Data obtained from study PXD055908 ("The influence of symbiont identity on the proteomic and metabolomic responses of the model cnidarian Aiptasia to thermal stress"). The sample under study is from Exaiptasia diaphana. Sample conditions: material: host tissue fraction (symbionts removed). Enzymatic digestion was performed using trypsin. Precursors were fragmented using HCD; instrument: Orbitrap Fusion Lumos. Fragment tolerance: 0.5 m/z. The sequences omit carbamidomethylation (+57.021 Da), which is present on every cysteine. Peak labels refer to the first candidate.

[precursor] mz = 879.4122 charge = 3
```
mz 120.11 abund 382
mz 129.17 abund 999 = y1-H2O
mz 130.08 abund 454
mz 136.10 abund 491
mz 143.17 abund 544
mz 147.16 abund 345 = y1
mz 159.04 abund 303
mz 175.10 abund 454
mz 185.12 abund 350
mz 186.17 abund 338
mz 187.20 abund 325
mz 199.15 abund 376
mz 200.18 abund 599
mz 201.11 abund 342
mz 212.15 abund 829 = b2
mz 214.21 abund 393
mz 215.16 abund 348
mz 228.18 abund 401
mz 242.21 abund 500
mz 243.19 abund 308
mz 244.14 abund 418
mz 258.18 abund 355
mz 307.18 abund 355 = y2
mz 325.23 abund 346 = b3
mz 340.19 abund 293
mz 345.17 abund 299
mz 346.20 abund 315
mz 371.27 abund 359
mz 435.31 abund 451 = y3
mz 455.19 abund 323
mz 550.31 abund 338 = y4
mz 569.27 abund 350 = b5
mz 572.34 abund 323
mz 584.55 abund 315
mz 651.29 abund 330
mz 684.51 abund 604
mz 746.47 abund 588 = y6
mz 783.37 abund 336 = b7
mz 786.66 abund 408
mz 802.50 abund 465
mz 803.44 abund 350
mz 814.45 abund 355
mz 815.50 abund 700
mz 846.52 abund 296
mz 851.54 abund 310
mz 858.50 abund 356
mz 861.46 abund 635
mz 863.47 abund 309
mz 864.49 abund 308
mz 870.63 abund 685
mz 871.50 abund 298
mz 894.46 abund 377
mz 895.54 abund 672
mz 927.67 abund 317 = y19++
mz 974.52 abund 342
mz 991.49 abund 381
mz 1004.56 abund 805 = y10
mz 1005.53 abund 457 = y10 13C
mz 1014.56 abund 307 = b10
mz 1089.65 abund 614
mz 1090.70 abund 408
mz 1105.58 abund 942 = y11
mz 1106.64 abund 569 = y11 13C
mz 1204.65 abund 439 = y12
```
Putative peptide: PNLEDDVSSGISAM[+15.9949]VTGGGSPVDKCK, 99%
Modifications: oxidation on M14 | Monoisotopic mass: 2635.2105 Da | Error: +1.6 ppm | Bonds covered: 13 of 25 | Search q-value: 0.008 | Source protein: SCP domain-containing protein (A0A913XF26) | Residues: 4-29 | Termini: one end was not made by the enzyme